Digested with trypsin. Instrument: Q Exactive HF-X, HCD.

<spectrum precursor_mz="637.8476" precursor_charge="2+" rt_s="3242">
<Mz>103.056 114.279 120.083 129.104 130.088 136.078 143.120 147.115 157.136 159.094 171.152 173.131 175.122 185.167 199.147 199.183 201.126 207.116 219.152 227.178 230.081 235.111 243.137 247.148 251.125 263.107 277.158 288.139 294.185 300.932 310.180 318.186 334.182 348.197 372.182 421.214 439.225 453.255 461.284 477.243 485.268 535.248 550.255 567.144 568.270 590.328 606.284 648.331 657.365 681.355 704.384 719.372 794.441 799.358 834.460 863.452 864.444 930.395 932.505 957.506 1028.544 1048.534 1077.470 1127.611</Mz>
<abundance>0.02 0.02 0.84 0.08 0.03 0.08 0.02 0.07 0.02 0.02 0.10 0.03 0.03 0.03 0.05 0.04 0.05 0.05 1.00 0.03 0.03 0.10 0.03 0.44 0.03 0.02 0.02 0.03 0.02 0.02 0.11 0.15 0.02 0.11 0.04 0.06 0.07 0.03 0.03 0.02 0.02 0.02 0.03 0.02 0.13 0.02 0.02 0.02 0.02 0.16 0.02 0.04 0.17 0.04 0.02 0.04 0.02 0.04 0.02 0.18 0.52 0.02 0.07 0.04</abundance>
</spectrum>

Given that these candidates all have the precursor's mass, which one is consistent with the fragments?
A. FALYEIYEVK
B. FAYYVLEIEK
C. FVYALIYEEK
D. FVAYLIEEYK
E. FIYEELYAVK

D fits best.

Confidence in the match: confident, 99%
Matched peaks:
120.083: F immonium
129.104: y1-H2O
130.088: y1-NH3
136.078: Y immonium
147.115: y1
199.183: internal LI-CO
207.116: internal AY-CO
219.152: a2
227.178: internal LI
235.111: internal AY
243.137: internal IE
247.148: b2
277.158: internal YL
310.180: y2
318.186: b3
334.182: internal VAY
348.197: internal AYL
372.182: internal IEE
421.214: y3-H2O
439.225: y3
461.284: internal AYLI
485.268: internal LIEE
535.248: internal IEEY
550.255: y4-H2O
568.270: y4
681.355: y5
794.441: y6
957.506: y7
1028.544: y8
1127.611: y9